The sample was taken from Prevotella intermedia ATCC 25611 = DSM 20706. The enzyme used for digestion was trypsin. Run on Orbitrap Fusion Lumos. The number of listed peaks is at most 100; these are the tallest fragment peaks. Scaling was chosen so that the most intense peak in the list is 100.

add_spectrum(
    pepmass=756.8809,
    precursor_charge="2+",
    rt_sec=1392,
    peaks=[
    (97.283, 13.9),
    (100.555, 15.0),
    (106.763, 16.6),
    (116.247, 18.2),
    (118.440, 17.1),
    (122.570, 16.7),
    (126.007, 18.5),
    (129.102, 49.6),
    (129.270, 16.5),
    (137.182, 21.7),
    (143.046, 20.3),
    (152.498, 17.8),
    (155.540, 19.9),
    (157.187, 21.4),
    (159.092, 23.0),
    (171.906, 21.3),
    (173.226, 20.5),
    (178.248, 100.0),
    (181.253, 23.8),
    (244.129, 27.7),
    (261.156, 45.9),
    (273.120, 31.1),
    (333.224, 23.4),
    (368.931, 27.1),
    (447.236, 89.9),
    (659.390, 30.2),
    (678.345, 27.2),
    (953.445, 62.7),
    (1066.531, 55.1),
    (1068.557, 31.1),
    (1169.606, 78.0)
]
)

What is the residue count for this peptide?
14 residues long.

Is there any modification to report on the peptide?
Negative.

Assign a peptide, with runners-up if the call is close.
  GTNATSNHAVIWNK 0.99

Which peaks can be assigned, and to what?
447.236 y3 | 1169.606 y10 | 953.445 b10 | 1066.531 b11 | 129.102 y1-H2O | 261.156 y2 | 1068.557 y9 | 273.120 b3 | 659.390 y5 | 244.129 y2-NH3 | 159.092 immonium W

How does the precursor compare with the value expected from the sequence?
Theoretical m/z = 756.8813, thus error = -0.6 ppm.

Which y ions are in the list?
y2, y3, y5, y9 and y10.

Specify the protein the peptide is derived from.
Exo-alpha-sialidase (PIOMA14_I_1239, A0A0S3UJS5), residues 333 to 346 (other genes whose proteins hold it: 5).

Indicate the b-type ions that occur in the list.
b3, b10 and b11.